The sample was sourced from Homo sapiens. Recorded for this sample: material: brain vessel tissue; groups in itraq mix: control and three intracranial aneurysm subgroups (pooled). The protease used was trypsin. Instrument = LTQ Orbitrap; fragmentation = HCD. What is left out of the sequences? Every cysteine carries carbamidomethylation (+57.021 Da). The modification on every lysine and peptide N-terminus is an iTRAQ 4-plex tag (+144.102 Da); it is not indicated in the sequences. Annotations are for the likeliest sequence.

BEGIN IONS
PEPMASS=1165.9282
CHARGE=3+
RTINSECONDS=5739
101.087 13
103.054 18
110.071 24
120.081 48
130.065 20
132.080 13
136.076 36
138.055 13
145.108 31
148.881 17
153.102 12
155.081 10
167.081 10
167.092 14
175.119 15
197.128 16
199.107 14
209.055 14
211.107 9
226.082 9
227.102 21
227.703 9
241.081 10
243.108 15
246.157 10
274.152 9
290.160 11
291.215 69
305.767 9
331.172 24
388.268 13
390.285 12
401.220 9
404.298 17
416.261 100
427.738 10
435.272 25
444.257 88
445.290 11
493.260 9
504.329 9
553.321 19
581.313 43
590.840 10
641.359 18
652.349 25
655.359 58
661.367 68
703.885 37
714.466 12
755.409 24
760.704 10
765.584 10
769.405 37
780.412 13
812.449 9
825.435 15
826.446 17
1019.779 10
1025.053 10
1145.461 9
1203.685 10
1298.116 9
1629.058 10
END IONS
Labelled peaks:
- 416.26: a3+
- 444.26: b3+
- 661.37: y5+
- 655.36: b9++
- 120.08: Imm-F
- 581.31: b4+
- 703.89: b10++
- 769.41: b11++
- 136.08: Imm-Y
- 145.11: cleaved tag
- 652.35: b5+
- 435.27: y3+
- 331.17: b2+
- 110.07: Imm-H
- 227.10: internal-EP
- 553.32: a4+
- 243.11: internal-NQ
- 175.12: y1+
- 199.11: internal-EP-CO
- 780.41: b6+
- 246.16: a1+
- 590.84: b8++
- 274.15: b1+
- 401.22: internal-MIGV
Candidate sequences:
  EGIHAQQKEPMIGVNQELAYFYPELFR (prob. 99%)
Modified residues: only the fixed ones
Elemental formula: C155[13C]6H243N39[15N]2O44S
Calculated mass: 3494.7900 Da
Precursor error: -7.8 ppm
Matched intensity: 59%
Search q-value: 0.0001
From protein: Alpha-S1-casein (CSN1S1, P02662)
Organism: Bos taurus
Measured neutral mass: 3494.763 Da